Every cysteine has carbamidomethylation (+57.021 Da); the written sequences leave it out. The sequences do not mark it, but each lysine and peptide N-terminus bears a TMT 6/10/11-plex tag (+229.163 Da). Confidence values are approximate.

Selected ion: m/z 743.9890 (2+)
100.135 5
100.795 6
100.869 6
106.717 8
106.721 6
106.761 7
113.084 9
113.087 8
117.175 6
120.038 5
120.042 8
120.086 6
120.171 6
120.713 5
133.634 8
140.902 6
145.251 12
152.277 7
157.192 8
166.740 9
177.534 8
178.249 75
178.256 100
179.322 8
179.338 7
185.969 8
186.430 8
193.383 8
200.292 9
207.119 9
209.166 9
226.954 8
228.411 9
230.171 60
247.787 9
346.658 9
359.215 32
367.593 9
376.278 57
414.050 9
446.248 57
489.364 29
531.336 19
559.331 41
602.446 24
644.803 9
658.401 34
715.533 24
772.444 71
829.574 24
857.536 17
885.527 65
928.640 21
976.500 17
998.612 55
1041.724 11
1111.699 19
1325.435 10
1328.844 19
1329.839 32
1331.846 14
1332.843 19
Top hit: ESIVNLLLK (99%)
Cleavages seen: 8 of 8
Source protein: UspA domain protein (Dhaf_1164, B8G108)
Protein positions: 118-126
Species: Desulfitobacterium hafniense
Neutral mass: 1485.963 Da
Identified fragments: 376.28 [y1], 489.36 [y2], 602.45 [y3], 715.53 [y4], 829.57 [y5], 928.64 [y6], 1041.72 [y7], 359.22 [b1], 446.25 [b2], 559.33 [b3], 658.40 [b4], 772.44 [b5], 885.53 [b6], 998.61 [b7], 1111.70 [b8], 531.34 [a3], 857.54 [a6], 230.17 [intact tag]

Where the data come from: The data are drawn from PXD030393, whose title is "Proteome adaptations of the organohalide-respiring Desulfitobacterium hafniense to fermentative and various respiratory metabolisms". Origin (species): Desulfitobacterium hafniense DCB-2. Digest: trypsin. MS instrument: Orbitrap Fusion Lumos | fragmentation: HCD.